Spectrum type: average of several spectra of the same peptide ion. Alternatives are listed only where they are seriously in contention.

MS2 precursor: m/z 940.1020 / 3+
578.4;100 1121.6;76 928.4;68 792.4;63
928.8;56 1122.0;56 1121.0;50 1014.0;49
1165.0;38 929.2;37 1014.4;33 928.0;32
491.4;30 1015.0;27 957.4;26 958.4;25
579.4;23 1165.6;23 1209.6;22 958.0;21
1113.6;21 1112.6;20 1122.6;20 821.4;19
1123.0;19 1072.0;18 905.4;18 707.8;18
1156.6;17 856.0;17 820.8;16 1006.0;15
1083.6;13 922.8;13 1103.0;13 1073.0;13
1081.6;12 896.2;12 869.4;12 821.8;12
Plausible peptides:
1) SFSAGGGAGFGGGAGAGFNLSDAIDVSTNEK - 0.90
Molecular formula: C120H180N34O45
Fragment annotation: y4 at 491.4 | y5 at 578.4 | y7 at 792.4 | y17^2 at 869.4 | y25^2 at 1156.6 | b14 at 1081.6 | b16 at 1209.6 | b18^2 at 707.8 | b23^2 at 957.4 | b24^2 at 1014.0 | b26^2 at 1121.0 | b27^2 at 1165.0 | y23-H2O^2 at 1083.6 | y18-H2O^2 or b11 at 896.2 | y8 or y18^2 at 905.4 | y5+i at 579.4

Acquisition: The sample material stems from Danio rerio. The peptide ions were fragmented by CID. Fragment m/z values are accurate only to about 0.5.